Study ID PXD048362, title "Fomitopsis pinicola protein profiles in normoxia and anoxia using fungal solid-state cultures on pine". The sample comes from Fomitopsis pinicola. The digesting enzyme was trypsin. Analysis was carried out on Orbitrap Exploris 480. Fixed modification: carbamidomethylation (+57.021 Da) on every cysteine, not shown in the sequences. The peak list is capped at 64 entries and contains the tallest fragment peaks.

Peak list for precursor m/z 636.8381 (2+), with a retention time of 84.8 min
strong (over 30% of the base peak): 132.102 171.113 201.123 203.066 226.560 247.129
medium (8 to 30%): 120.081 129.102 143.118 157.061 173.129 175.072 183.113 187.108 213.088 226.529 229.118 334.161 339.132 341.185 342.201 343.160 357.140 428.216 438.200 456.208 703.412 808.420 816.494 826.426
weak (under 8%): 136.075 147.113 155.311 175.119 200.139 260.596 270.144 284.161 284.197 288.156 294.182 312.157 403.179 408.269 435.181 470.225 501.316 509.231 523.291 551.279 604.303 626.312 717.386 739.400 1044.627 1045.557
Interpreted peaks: y1+ at 132.102, y2+ at 247.129, y3+ at 334.161, b2+ at 171.113, b3+ at 284.197, b8+ at 739.400, b9+ at 826.426, y2-H2O+ at 229.118, b9-H2O+ at 808.420, a2+ at 143.118, int(SIS-H2O) at 270.144, int(SIS) at 288.156, int(PDV) at 312.157, int(SGPD) at 357.140, int(SISD) at 403.179
Putative peptide: AVISGPDVSISDI (99%)
Molecular formula: C55H93N13O21
Mass error: +0.6 ppm
Intensity explained: 32%
Source protein: Enoyl reductase (ER) domain-containing protein (FOMPIDRAFT_1022297, S8FR83)
Precursor neutral mass: 1271.662 Da